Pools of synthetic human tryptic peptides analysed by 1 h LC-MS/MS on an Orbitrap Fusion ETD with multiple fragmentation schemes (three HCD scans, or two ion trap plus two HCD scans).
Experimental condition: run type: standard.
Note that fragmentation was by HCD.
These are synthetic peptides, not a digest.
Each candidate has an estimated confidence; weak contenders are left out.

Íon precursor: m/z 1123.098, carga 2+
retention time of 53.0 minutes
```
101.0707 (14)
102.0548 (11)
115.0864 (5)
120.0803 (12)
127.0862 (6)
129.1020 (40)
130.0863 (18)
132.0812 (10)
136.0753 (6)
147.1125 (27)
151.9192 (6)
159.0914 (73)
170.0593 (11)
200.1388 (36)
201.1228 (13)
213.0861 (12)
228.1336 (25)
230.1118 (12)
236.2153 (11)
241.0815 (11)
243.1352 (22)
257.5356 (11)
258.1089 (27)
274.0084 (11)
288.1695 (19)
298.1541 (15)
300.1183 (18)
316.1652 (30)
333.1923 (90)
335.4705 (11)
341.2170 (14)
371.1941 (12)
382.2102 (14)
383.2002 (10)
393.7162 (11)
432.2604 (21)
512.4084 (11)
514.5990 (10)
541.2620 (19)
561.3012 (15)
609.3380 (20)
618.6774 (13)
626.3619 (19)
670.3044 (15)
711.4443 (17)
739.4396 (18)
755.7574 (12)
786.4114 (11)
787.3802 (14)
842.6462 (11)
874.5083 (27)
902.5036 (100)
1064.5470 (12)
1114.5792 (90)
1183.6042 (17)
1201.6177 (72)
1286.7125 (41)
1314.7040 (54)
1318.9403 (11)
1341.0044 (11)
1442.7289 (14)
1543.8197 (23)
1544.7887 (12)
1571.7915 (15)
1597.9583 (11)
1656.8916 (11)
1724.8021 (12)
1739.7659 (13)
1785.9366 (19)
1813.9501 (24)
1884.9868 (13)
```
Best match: NLLERIYPDSIQELEVWK (confident)
Explained intensity: 74%; Order not fixed by the main ion series: N1-L2, E4-R5, P8-D9, Q12-E13
Identified fragments:
147.1125 → y1
333.1923 → y2
432.2604 → y3
561.3012 → y4
228.1336 → b2
341.2170 → b3
626.3619 → b5
739.4396 → b6
902.5036 → b7
1114.5792 → b9
1201.6177 → b10
1314.7040 → b11
1571.7915 → b13
786.4114 → b13^2
1813.9501 → b15
129.1020 → y1-H2O
130.0863 → y1-NH3
316.1652 → y2-NH3
609.3380 → b5-NH3
1183.6042 → b10-H2O
200.1388 → a2
711.4443 → a6
874.5083 → a7
1286.7125 → a11
1785.9366 → a15
201.1228 → SI internal
213.0861 → PD internal
230.1118 → QE-CO internal
243.1352 → LE internal
258.1089 → QE internal
300.1183 → PDS internal
371.1941 → IQE internal
541.2620 → PDSIQ internal
670.3044 → PDSIQE internal
101.0707 → immonium Q
102.0548 → immonium E
136.0753 → immonium Y
159.0914 → immonium W